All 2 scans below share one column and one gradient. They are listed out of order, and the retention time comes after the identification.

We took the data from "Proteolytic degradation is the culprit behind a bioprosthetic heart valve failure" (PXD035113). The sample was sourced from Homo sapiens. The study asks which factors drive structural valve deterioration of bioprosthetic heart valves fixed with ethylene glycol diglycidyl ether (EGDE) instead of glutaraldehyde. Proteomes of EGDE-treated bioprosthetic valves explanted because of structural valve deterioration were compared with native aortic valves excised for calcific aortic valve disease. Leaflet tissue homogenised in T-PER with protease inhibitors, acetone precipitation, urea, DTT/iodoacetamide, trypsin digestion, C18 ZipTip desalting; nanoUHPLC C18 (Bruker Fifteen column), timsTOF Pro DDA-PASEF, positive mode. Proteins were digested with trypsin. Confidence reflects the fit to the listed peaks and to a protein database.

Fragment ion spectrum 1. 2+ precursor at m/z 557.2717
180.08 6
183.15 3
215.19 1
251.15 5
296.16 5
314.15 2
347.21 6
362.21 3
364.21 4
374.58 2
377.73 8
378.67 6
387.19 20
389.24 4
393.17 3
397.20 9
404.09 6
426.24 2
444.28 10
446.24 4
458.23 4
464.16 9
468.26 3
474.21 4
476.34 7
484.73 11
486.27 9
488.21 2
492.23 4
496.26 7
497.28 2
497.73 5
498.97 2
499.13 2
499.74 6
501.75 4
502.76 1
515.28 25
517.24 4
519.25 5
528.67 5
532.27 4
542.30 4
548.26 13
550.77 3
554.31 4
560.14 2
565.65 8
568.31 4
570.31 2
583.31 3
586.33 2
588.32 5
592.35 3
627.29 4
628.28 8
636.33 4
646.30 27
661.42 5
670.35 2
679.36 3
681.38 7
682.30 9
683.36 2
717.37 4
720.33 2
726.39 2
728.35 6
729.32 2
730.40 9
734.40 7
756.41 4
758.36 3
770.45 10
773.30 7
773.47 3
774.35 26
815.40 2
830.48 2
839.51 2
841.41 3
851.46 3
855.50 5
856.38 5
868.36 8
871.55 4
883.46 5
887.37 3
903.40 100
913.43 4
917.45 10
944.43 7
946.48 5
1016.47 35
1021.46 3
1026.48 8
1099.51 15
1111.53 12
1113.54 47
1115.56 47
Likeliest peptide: PLEQC[+57.0215]VPDR (0.98)
Peaks accounted for: 183.15: a2, 378.67: y6-H2O++, 468.26: y4-H2O, 486.27: y4, 499.74: y8-H2O++, 548.26: p-H2O++, 628.28: b5, 646.30: y5, 774.35: y6, 903.40: y7, 1016.47: y8, 1113.54: p
Eluted at 11.9 min

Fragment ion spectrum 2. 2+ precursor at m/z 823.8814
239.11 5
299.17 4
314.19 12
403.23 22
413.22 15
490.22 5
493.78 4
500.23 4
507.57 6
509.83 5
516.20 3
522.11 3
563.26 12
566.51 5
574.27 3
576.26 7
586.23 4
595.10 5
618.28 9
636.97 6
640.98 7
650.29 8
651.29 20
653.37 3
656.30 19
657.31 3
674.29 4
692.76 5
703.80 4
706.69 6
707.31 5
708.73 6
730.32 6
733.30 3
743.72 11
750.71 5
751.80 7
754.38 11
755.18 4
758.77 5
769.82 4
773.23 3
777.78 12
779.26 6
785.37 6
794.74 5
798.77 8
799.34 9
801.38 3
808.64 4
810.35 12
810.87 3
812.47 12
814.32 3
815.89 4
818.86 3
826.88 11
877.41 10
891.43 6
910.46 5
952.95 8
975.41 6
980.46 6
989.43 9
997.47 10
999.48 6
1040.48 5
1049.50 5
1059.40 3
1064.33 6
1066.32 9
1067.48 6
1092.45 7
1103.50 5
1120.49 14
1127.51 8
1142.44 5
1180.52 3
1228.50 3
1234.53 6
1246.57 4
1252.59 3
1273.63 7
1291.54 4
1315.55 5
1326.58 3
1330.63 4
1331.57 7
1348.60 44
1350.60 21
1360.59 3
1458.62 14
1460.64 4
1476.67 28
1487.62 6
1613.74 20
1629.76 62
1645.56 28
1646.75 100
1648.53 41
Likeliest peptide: [+57.0215]-LQNNENNISC[+57.0215]VER (0.90)
Peaks accounted for: 299.17: b2, 403.23: y3, 413.22: b3, 563.26: y4, 650.29: y5, 656.30: b5, 730.32: y12-NH3++, 877.41: y7, 980.46: b8-NH3, 997.47: b8, 1067.48: b9-NH3, 1120.49: y9, 1234.53: y10, 1326.58: b11-NH3, 1331.57: y11-NH3, 1348.60: y11, 1458.62: y12-H2O, 1476.67: y12, 1646.75: p
Eluted at 12.4 min